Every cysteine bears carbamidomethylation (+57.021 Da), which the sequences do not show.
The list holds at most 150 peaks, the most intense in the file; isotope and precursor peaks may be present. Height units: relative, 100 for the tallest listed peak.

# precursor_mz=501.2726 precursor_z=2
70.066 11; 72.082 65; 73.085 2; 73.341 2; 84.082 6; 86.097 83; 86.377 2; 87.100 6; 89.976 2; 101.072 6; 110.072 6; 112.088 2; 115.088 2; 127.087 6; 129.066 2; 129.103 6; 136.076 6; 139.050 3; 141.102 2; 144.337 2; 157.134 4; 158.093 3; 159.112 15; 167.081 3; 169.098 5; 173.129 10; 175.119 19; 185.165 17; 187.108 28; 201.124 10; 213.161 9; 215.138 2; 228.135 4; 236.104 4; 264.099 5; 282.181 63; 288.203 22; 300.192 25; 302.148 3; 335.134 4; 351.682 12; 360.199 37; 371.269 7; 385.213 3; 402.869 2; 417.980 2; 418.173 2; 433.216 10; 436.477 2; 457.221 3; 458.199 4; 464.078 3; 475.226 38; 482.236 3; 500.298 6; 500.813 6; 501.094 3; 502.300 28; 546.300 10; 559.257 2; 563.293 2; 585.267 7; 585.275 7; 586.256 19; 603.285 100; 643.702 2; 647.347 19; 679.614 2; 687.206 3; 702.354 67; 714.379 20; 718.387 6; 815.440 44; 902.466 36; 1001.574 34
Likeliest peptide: VSLVQDGQR
Confidence: 99%
Other possibilities: none in contention
Formula: C41H72N14O15
Theoretical neutral mass: 1000.5302 Da
Precursor mass error: +0.5 ppm
Intensity explained: 72%
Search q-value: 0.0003
Organism: Pseudomonas aeruginosa
Observed mass: 1000.531 Da
Order not fixed by the main ion series: G7-Q8
Assigned peaks: 175.119 y1; 360.199 y3; 475.226 y4; 603.285 y5; 302.148 y5++; 702.354 y6; 351.682 y6++; 815.440 y7; 902.466 y8; 187.108 b2; 300.192 b3; 158.093 y1-NH3; 458.199 y4-NH3; 585.275 y5-H2O; 586.256 y5-NH3; 169.098 b2-H2O; 282.181 b3-H2O; 159.112 a2; 173.129 internal SL-CO; 185.165 internal LV-CO; 201.124 internal SL; 213.161 internal LV; 228.135 internal VQ; 72.082 imm V; 86.097 imm L/I; 101.072 imm Q; 112.088 imm R-NH3; 73.085 imm V isotope; 87.100 imm L/I isotope

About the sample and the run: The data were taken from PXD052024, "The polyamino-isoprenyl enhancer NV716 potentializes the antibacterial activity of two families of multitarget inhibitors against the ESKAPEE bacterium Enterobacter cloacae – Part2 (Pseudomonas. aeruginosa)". Taxon: Pseudomonas aeruginosa BWHPSA046. The sample: strain: PAO1; material: total cell lysate; extract: streptavidin enrichment of desthiobiotin-clicked proteins. The peptides come from proteins digested with trypsin. Data acquired on Q Exactive Plus. The peak lists were processed by MaxQuant, which moves fragments of known charge to their 1+ m/z.